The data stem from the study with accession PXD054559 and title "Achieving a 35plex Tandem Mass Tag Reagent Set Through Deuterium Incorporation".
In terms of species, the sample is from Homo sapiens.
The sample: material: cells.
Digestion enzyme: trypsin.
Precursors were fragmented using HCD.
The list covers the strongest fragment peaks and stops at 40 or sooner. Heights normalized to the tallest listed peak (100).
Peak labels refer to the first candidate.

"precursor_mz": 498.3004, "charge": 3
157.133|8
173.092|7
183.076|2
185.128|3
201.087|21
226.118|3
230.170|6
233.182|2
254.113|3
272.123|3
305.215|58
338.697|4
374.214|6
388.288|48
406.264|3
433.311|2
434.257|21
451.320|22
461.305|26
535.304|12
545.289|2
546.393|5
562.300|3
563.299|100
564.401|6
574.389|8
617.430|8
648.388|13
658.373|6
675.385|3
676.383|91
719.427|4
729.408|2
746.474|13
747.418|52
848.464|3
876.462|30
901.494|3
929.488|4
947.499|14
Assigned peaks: -
Leading candidate: not identified
Neutral mass: 1491.879 Da